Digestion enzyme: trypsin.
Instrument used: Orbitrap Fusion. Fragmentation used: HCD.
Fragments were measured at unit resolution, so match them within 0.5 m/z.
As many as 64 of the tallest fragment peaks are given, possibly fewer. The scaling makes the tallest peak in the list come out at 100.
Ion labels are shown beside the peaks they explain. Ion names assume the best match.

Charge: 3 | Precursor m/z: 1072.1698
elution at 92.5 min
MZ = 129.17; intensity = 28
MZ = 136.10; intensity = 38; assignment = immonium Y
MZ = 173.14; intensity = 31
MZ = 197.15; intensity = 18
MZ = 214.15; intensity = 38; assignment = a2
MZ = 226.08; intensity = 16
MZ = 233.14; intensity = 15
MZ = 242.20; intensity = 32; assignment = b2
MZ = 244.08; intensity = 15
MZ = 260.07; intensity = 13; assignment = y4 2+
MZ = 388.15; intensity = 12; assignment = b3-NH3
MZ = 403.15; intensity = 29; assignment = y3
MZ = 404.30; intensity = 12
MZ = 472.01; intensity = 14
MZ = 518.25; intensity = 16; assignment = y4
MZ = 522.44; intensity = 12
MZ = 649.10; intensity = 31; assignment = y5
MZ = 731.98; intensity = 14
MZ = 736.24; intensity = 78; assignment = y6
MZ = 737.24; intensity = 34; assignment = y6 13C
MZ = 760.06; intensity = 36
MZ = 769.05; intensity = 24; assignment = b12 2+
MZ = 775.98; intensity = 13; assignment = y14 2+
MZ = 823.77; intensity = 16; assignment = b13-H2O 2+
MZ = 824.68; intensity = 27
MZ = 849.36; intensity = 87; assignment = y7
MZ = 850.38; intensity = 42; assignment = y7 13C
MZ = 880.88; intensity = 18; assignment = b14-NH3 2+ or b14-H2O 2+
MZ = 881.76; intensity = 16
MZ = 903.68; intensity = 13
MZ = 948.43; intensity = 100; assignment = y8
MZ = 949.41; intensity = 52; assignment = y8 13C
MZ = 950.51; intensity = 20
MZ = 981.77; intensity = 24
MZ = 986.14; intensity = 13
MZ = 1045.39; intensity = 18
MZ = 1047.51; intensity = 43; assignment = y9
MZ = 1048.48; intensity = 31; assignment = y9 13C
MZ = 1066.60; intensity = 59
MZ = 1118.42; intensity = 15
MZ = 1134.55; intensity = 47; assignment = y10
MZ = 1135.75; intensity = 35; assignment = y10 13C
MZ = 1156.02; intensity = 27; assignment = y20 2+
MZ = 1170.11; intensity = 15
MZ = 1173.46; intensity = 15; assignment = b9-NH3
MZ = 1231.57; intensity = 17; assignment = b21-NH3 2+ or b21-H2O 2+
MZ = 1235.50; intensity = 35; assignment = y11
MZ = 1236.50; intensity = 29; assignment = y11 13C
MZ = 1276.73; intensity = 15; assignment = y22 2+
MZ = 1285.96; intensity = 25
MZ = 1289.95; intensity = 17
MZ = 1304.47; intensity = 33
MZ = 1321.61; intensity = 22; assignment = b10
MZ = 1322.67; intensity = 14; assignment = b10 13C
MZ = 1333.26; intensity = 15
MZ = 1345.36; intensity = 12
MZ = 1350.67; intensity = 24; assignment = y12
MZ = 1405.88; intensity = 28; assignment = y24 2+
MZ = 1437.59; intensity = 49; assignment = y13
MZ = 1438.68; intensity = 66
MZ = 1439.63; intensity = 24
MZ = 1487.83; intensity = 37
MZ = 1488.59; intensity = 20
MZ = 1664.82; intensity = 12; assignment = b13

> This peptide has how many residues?
A total of 27 residues.

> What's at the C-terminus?
The residue is arginine (R).

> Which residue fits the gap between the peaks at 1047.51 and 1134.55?
Observed 87.04, residue mass 87.03, matched to serine (S).

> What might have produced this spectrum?
  QLYEEELREMQSQISDTSVVLSMDNNR	0.99

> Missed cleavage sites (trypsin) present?
1, located after R8.

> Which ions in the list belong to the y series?
y3, y4, y5, y6, y7, y8, y9, y10, y11, y12, y13, y14, y20, y22 and y24.